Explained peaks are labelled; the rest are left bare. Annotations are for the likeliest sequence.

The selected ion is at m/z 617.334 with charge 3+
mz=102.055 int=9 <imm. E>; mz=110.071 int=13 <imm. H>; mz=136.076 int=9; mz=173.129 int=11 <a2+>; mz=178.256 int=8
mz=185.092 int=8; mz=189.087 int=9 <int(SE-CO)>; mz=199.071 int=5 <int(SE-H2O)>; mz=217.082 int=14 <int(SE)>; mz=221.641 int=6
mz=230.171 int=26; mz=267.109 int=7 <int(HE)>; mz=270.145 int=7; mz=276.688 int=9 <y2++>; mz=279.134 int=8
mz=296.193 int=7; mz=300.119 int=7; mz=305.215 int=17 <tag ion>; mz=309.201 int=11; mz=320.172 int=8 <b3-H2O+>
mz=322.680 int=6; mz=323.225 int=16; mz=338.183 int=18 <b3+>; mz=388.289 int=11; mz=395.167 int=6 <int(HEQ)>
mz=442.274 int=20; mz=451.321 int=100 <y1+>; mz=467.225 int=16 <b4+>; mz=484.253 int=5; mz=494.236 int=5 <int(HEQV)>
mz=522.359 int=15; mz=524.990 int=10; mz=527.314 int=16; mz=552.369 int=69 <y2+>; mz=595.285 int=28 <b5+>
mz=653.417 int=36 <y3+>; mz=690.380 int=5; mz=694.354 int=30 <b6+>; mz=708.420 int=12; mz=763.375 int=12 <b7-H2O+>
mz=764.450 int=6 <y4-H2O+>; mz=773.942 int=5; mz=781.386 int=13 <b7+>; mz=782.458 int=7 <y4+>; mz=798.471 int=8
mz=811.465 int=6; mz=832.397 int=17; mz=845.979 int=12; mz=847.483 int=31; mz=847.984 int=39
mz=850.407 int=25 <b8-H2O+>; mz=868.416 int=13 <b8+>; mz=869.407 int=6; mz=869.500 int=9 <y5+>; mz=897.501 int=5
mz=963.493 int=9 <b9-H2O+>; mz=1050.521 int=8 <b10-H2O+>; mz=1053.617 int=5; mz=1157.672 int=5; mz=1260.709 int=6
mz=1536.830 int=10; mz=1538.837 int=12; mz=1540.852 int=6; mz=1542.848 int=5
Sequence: SIHEQVSSISETTK(+304.21) 99%
Modified residues: a TMTpro tag on K14
Bond coverage: 11 of 13
Taxon: Mus musculus
Neutral mass: 1848.980 Da
Residues the ladder does not order: S1-H3

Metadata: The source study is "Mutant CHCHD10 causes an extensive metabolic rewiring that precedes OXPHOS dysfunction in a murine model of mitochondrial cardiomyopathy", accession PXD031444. Sample organism: Mus musculus. Sample details: material: heart. The digestion used trypsin. Spectra were recorded on Orbitrap Fusion Lumos using HCD fragmentation.